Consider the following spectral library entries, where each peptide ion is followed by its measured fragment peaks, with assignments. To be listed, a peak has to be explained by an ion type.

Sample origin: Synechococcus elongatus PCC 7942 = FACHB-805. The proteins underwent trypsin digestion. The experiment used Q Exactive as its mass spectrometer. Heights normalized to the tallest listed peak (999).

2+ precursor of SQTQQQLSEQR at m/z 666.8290
101.071 [745][Q immonium] 158.092 [81][y1-NH3] 175.119 [427][y1] 188.102 [86][a2]
199.071 [180][b2-NH3] 212.103 [120][QT-H2O internal] 216.098 [999][b2] 230.113 [216][QT internal]
257.124 [149][QQ internal] 286.151 [122][y2-NH3] 299.135 [211][b3-H2O] 303.177 [528][y2]
317.145 [180][b3] 340.161 [86][QTQ-H2O internal] 358.172 [119][QTQ internal] 427.193 [77][b4-H2O]
432.220 [157][y3] 499.753 [74][y8-H2O++] 519.252 [616][y4] 632.336 [404][y5]
743.366 [166][y6-NH3] 760.394 [458][y6] 871.428 [158][y7-NH3] 888.452 [570][y7]
999.485 [145][y8-NH3] 1016.509 [241][y8] 1117.558 [480][y9]
Probability: 99%

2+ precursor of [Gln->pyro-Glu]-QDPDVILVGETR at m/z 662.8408
101.071 [55][Q immonium] 102.055 [55][E immonium] 112.087 [48][R-NH3 immonium] 158.092 [82][y1-NH3]
175.119 [245][y1] 185.092 [87][DP-CO internal] 185.165 [221][VI-CO internal] 199.071 [27][a2]
199.180 [58][IL-CO internal] 213.087 [999][DP internal] 213.160 [110][VI internal] 227.175 [58][IL internal]
259.140 [104][y2-NH3] 270.181 [65][LVG internal] 276.166 [349][y2] 312.155 [175][PDV internal]
324.118 [153][b3] 425.239 [52][PDVI internal] 439.146 [585][b4] 445.203 [69][y4-NH3]
462.230 [547][y4] 510.219 [360][a5] 538.214 [318][b5] 561.299 [330][y5]
651.293 [45][b6] 674.383 [714][y6] 787.466 [500][y7] 886.530 [50][y8]
1001.556 [51][y9]
Probability: 99%

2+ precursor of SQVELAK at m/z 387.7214
102.055 [119][E immonium] 129.102 [999][y1-H2O] 130.086 [324][y1-NH3] 147.113 [776][y1]
199.071 [104][b2-NH3] 200.139 [97][y2-H2O] 201.123 [402][y2-NH3] 216.098 [415][b2]
218.150 [372][y2] 331.233 [202][y3] 342.204 [121][VEL internal] 460.279 [105][y4]
559.345 [258][y5] 670.374 [147][y6-NH3]
Probability: 98%